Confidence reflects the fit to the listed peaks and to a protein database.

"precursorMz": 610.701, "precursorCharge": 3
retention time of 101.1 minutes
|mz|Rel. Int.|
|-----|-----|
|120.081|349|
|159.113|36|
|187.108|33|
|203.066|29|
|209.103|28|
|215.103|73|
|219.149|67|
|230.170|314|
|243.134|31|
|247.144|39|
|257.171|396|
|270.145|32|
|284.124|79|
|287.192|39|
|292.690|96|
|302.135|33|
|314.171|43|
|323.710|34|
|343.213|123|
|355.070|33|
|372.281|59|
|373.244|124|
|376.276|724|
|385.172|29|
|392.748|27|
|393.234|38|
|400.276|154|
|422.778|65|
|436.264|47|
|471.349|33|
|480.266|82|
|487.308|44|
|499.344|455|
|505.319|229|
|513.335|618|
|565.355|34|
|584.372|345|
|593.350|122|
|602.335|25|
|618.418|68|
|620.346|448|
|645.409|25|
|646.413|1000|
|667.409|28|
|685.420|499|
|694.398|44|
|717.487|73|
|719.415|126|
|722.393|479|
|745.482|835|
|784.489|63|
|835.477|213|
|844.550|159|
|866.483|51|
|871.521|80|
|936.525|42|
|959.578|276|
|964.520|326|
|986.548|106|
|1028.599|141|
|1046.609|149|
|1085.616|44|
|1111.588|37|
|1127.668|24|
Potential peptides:
  [TMT6plex]-GIVFVVDSVTAHK[TMT6plex] | 0.99
Theoretical neutral mass: 1829.0817 Da | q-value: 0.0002 | Precursor neutral mass: 1829.081 Da
Explained peaks:
| m/z | ion |
|---|---|
| 120.081 | F immonium |
| 159.113 | int SV-CO |
| 187.108 | int SV |
| 203.066 | int DS |
| 209.103 | int AH |
| 215.103 | int VD |
| 219.149 | int VF-CO |
| 230.170 | tag ion |
| 247.144 | int VF |
| 257.171 | y2^2 |
| 284.124 | int VDS-H2O |
| 287.192 | b1 |
| 292.690 | y3^2 |
| 302.135 | int VDS |
| 314.171 | int VVD |
| 343.213 | y4^2 |
| 372.281 | a2 |
| 376.276 | y1 |
| 392.748 | y5^2 |
| 400.276 | b2 |
| 436.264 | y6^2 |
| 471.349 | a3 |
| 499.344 | b3 |
| 513.335 | y2 |
| 584.372 | y3 |
| 618.418 | a4 |
| 646.413 | b4 |
| 667.409 | y4-H2O |
| 685.420 | y4 |
| 717.487 | a5 |
| 745.482 | b5 |
| 784.489 | y5 |
| 844.550 | b6 |
| 871.521 | y6 |
| 959.578 | b7 |
| 986.548 | y7 |
| 1028.599 | b8-H2O |
| 1046.609 | b8 |
| 1085.616 | y8 |
| 1127.668 | b9-H2O |

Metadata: Organism(s): Drosophila melanogaster. Sample details: run type: fraction series; strain: w1118; material: thorax (skeletal muscle), male; mixed conditions: age 1 week and 8 weeks; fraction: 12. Peptides were produced with trypsin as the protease. MS/MS on Orbitrap Fusion, fragmentation by HCD.